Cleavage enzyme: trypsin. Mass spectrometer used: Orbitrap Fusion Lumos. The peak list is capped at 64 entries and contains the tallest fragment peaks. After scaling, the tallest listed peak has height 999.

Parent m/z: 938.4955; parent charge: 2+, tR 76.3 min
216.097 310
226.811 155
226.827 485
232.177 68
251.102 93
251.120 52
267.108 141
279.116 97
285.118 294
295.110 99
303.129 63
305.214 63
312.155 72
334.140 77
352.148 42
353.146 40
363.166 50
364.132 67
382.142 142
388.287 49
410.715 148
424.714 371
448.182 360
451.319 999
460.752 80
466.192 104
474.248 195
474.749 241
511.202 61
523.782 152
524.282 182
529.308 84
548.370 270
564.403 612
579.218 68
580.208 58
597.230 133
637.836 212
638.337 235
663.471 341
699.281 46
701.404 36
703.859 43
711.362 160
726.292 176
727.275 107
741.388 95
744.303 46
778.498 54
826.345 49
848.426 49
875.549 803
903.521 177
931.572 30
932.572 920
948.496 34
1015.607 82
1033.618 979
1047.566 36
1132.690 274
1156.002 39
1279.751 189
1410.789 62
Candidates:
- NTSYMFVTGPDVIK(+304.21) (confidence 0.99)
Mods: a TMTpro tag on K14; Chemical formula: C79[13C]7H135N17[15N]2O25S; Mass error: -0.4 ppm; Order not shown by the fragments: N1-T2
Ion assignments: 451.319: y1+, 564.403: y2+, 663.471: y3+, 778.498: y4+, 875.549: y5+, 932.572: y6+, 1033.618: y7+, 1132.690: y8+, 1279.751: y9+, 1410.789: y10+, 216.097: b2+, 303.129: b3+, 466.192: b4+, 597.230: b5+, 744.303: b6+, 1015.607: y7-H2O+, 285.118: b3-H2O+, 448.182: b4-H2O+, 579.218: b5-H2O+, 580.208: b5-NH3+, 726.292: b6-H2O+, 727.275: b6-NH3+, 826.345: b7-NH3+, 251.102: internal-SY, 251.120: internal-MF-CO, 279.116: internal-MF, 295.110: internal-YM, 312.155: internal-PDV, 334.140: internal-TSY-H2O, 352.148: internal-TSY, 364.132: internal-SYM-H2O, 382.142: internal-SYM, 305.214: whole tag